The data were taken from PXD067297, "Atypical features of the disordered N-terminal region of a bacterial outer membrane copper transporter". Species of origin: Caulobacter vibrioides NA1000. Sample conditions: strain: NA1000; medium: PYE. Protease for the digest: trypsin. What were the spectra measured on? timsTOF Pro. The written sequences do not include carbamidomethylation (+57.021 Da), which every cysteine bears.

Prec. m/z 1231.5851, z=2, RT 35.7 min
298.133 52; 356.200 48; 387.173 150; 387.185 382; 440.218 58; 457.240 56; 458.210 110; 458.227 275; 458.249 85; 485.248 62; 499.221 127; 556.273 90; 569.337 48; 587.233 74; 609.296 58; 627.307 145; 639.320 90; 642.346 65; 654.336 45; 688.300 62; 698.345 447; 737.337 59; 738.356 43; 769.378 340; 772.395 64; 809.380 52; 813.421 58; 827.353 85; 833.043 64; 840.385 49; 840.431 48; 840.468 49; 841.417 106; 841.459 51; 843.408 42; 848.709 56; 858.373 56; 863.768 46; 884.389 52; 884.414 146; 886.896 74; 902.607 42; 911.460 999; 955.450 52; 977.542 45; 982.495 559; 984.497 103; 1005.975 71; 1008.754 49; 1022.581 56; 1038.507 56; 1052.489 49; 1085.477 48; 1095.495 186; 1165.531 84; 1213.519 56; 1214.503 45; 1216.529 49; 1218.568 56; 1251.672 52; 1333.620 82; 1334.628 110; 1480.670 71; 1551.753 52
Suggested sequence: AAAAEAAAAAAAAPAVEEAPAEEAPAAE [90%]
Modified residues: none
Theoretical neutral mass: 2461.1609 Da
Precursor mass error: -2.1 ppm
Matched intensity: 52%
Protein match: Small ribosomal subunit protein bS16 (rpsP, B8GVS9)
Position in protein: 129-156
Protein's organism: Caulobacter vibrioides
Measured neutral mass: 2461.156 Da
Order taken from the database: A1-A7, P14-V16, P20-E23, P25-E28
Labelled peaks:
- 387.185: y4
- 458.227: y5 +A
- 884.389: y9
- 955.450: y10 +A
- 1213.519: y12 +EE
- 1480.670: y15 +PAV
- 556.273: b7
- 627.307: b8 +A
- 698.345: b9 +A
- 769.378: b10 +A
- 840.431: b11 +A
- 911.460: b12 +A
- 982.495: b13 +A
- 440.218: y5-H2O
- 609.296: b8-H2O